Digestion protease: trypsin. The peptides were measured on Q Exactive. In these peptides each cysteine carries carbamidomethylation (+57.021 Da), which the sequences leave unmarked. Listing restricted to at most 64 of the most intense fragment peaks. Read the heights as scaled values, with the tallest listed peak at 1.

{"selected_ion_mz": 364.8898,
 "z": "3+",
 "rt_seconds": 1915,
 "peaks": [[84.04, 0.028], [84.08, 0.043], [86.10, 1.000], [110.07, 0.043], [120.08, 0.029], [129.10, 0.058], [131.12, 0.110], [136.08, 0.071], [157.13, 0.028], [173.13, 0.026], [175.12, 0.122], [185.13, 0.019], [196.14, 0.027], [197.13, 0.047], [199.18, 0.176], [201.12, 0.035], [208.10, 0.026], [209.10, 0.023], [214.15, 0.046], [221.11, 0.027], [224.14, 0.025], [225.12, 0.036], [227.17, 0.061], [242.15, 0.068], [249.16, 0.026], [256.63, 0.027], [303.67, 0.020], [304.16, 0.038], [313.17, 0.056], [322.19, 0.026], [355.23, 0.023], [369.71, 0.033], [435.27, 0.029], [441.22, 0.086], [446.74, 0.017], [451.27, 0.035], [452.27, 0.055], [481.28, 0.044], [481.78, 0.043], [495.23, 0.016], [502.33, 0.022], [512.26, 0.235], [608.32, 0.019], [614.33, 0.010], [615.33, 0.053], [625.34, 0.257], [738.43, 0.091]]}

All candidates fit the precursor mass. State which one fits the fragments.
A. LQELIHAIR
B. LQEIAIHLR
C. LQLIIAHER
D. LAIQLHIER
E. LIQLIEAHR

Choice C (LQLIIAHER).

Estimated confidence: near certain, 99%
Marked peaks: 175.12 is y1, 304.16 is y2, 441.22 is y3, 221.11 is y3(2+), 512.26 is y4, 256.63 is y4(2+), 625.34 is y5, 313.17 is y5(2+), 738.43 is y6, 369.71 is y6(2+), 242.15 is b2, 355.23 is b3, 495.23 is y4-NH3, 608.32 is y5-NH3, 481.28 is y8-H2O(2+), 481.78 is y8-NH3(2+), 224.14 is b2-H2O, 225.12 is b2-NH3, 214.15 is a2, 157.13 is internal IA-CO, 185.13 is internal IA, 199.18 is internal LI-CO, 209.10 is internal AH, 227.17 is internal LI, 322.19 is internal IAH, 435.27 is internal IIAH, 84.04 is imm. E-H2O, 86.10 is imm. L/I, 110.07 is imm. H